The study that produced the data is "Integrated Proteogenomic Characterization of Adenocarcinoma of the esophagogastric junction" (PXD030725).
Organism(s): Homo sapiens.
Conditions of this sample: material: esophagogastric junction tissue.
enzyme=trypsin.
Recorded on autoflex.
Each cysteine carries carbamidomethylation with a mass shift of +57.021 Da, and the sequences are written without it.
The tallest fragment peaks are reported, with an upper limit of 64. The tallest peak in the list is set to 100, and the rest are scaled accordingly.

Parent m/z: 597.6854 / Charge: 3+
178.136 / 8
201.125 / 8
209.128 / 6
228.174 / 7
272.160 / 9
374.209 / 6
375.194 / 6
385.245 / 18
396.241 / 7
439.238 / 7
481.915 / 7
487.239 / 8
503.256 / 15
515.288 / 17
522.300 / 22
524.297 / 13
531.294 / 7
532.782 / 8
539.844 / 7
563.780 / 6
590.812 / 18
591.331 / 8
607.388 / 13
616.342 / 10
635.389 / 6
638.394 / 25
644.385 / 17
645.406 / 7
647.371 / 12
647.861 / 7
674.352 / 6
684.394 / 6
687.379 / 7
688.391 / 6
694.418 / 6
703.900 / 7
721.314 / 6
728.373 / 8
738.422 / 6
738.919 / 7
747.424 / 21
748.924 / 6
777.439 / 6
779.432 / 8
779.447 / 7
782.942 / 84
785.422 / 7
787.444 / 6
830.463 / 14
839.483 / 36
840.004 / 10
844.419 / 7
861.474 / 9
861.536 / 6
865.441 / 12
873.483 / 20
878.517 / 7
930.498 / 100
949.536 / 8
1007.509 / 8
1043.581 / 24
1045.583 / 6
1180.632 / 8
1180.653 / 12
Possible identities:
#1 IIASILHLGSVAIQAER | 99%
Monoisotopic mass: 1790.0414 Da
Matched intensity: 51%
Backbone bonds with an ion: 13 of 16
Neutral mass: 1790.034 Da
Residues whose order the peaks leave open: S10-V11, A15-R17
Peak labels: internal IAS = 272.160, y3 = 375.194, b4 = 385.245, y4 = 503.256, y10^2 = 522.300, y5 = 616.342, y12^2 = 647.371, y6 = 687.379, y13^2 = 703.900, y14-H2O^2 = 738.422, y14-NH3^2 = 738.919, y14^2 = 747.424, y15^2 = 782.942, y16^2 = 839.483, y8 = 873.483, y9 = 930.498, y10 = 1043.581, y11 = 1180.653